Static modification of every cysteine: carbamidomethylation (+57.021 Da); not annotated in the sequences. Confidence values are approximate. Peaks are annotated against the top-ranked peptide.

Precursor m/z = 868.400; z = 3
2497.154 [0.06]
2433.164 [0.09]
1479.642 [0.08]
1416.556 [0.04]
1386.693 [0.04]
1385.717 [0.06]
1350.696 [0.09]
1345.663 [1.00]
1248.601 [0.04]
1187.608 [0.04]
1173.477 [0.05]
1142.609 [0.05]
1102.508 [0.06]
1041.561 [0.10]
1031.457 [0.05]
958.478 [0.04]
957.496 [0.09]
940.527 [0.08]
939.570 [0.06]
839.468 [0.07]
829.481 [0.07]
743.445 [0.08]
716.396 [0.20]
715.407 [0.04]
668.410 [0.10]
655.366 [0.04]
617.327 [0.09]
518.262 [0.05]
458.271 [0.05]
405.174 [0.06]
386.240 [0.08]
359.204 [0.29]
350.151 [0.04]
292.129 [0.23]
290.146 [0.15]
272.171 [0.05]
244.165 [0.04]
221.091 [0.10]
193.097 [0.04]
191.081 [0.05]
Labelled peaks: {"y2 +DR": 290.146, "y3 +N(+0.98)": 405.174, "y4 +L": 518.262, "y5 +V": 617.327, "y6 +V": 716.396, "y7 +I": 829.481, "y10 +TEQ": 1187.608, "b11": 1173.477, "b13 +NE": 1416.556, "y8-17": 940.527}
Suggested sequence: GIDEEGHASNYNETEQIVVLN(+0.98)DR
Posterior probability: 0.90
Modifications: deamidation on N21 | Formula: C108H167N31O44 | Theoretical neutral mass: 2602.1783 Da | Matched intensity: 21% | Cleavages seen: 8 of 22 | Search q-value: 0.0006 | Source protein: SAC domain-containing protein (SMACR_01583, A0A8S9A2D9) | Location: 232-254

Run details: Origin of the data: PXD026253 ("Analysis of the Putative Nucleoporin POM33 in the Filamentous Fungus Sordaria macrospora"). Origin (species): Sordaria macrospora. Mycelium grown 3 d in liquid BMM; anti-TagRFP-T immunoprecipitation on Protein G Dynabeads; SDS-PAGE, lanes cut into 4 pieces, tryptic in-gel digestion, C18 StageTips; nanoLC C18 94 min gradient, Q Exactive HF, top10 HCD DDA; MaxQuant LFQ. Digestion protease: trypsin. Run on Q Exactive HF. These are deconvoluted peaks, so an ion of higher charge, the precursor included, can appear at its 1+ m/z.